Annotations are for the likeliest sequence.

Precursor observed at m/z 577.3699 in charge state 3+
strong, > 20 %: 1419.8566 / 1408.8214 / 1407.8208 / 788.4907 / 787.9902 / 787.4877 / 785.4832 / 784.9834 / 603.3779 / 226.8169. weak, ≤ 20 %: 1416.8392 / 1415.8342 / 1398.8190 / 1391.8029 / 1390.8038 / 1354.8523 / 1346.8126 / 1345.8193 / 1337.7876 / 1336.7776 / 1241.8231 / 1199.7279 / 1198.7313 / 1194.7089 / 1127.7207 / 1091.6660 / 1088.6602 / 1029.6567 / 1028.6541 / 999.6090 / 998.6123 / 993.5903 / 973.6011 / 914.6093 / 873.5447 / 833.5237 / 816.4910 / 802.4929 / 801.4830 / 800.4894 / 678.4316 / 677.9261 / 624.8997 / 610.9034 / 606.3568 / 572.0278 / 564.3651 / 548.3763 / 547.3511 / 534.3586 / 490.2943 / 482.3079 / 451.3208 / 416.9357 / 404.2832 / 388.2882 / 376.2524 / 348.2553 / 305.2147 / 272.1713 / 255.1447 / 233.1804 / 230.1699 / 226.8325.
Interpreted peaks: y2-NH3 at 255.14; y2 at 272.17; intact tag at 305.21; a1 at 348.26; b1 at 376.25; y4 at 482.31; b2 at 490.29; y7^2 at 564.37; b3 at 603.38; b6^2 at 624.90; y9^2 at 677.93; y9^2 13C at 678.43; a5 at 788.49; b5 at 816.49; y5 at 914.61; y6 at 1028.65; y6 13C at 1029.66; y7 at 1127.72; y9 at 1354.85
Likeliest peptide: [TMTpro]-ANLVNK[TMTpro]PLPR
Assignment confidence: 99%
Mods: a TMTpro tag on the N-terminus and a TMTpro tag on K6
Theoretical neutral mass: 1729.0860 Da
Matched intensity: 32%
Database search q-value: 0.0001
Order not fixed by the main ion series: P7-L8, P9-R10

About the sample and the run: Digestion: trypsin. The data come from Orbitrap Fusion Lumos.